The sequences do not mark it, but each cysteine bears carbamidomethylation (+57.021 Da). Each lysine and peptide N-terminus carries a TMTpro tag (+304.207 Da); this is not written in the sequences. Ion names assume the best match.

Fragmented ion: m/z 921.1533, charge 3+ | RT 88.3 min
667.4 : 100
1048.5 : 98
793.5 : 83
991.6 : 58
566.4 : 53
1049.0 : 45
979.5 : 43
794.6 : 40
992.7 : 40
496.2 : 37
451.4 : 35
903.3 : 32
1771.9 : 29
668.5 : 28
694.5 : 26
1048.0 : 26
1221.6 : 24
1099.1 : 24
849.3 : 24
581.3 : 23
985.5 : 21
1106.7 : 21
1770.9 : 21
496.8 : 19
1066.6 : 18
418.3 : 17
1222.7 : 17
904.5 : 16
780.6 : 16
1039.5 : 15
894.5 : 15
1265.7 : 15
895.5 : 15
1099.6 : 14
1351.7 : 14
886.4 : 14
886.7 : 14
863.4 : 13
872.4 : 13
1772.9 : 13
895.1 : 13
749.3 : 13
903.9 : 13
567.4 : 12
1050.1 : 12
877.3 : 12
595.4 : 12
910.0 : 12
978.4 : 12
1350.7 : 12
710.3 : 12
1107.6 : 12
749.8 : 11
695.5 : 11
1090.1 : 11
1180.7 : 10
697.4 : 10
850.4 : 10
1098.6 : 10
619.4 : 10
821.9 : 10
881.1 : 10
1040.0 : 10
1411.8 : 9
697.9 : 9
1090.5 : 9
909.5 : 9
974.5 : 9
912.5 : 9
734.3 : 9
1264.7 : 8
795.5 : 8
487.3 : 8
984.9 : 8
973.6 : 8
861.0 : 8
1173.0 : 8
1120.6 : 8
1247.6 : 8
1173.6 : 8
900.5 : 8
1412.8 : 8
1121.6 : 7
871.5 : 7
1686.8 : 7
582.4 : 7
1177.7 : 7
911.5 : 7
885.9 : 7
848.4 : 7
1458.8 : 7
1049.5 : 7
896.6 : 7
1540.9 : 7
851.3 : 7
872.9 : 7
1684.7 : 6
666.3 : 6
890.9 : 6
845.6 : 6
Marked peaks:
| m/z | ion |
|---|---|
| 418.3 | b1 |
| 451.4 | y1 |
| 496.2 | y6++ |
| 566.4 | y2 |
| 567.4 | y2 iso1 |
| 581.3 | b2 |
| 582.4 | b2 iso1 |
| 667.4 | y3 |
| 668.5 | y3 iso1 |
| 694.5 | b3 |
| 695.5 | b3 iso1 |
| 749.3 | y10++ |
| 780.6 | y4 |
| 793.5 | b4 |
| 794.6 | b4 iso1 |
| 885.9 | b13++ |
| 894.5 | y5 |
| 911.5 | y14-H2O++ |
| 973.6 | y6-H2O |
| 984.9 | y15++ |
| 991.6 | y6 |
| 992.7 | y6 iso1 |
| 1048.0 | b16++ |
| 1098.6 | b17++ |
| 1106.7 | y7 |
| 1107.6 | y7 iso1 |
| 1120.6 | b7 |
| 1177.7 | b8 |
| 1221.6 | y8 |
| 1222.7 | y8 iso1 |
| 1264.7 | b9 |
| 1350.7 | y9 |
| 1411.8 | b10 |
| 1412.8 | b10 iso1 |
| 1540.9 | b11 |
| 1770.9 | b13 |
Leading candidate: IYLVEPTGSFEDDPNLTDK, very strong, 99%
Monoisotopic mass: 2760.4355 Da
Error: +0.9 ppm
Intensity explained: 48%
Bonds covered: 16 of 18
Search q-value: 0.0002
Protein: Rifampin ADP-ribosyl transferase (KY5_0105c, A0A291Q0S5)
Protein positions: 70-88
Protein's organism: Streptomyces formicae
Precursor neutral mass: 2760.438 Da

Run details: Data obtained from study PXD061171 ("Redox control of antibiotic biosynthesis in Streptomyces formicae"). The sample was taken from Streptomyces formicae. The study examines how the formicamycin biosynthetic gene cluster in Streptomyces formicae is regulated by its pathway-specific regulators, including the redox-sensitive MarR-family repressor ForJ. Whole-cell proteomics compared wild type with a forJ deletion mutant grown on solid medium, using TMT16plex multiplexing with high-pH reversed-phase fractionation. Sample conditions: material: whole-cell biomass; medium: SFM agar; time: 5 days growth. Proteins were subjected to digestion with trypsin. The fragmentation method was CID, and the measurements were made on Orbitrap Eclipse. Low-resolution MS/MS; allow 0.5 m/z on fragment masses.